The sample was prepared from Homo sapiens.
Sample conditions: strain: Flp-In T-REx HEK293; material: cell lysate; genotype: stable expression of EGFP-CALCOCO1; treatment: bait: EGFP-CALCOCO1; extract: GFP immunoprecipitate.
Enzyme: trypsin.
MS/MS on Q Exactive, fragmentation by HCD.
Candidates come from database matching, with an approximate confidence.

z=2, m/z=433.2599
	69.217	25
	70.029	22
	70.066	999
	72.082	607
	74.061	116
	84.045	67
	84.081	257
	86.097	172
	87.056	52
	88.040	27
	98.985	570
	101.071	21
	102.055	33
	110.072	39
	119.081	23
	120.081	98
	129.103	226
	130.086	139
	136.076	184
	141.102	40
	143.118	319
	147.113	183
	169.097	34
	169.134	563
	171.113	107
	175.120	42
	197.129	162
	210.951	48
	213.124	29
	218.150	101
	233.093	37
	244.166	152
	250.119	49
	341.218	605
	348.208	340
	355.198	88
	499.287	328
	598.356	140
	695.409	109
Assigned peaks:
147.113 → y1+
244.166 → y2+
341.218 → y3+
499.287 → y5+
598.356 → y6+
695.409 → y7+
348.208 → y7++
171.113 → b2+
129.103 → y1-H2O+
130.086 → y1-NH3+
143.118 → a2+
141.102 → int. AP-CO
169.097 → int. AP
169.134 → int. PV-CO
197.129 → int. PV
355.198 → int. APVS
70.066 → immonium P
72.082 → immonium V
84.081 → immonium K-NH3
Call: VAPVSAPPK (confidence 0.99)
Elemental formula: C40H68N10O11 | Calculated monoisotopic mass: 864.5069 Da | Precursor error: -1.9 ppm | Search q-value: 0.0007 | Protein: Transcription initiation factor TFIID subunit 4B (TAF4B, Q92750) | Taxon: Homo sapiens | Measured neutral mass: 864.505 Da | Residues whose order the peaks leave open: V1-A2, S5-A6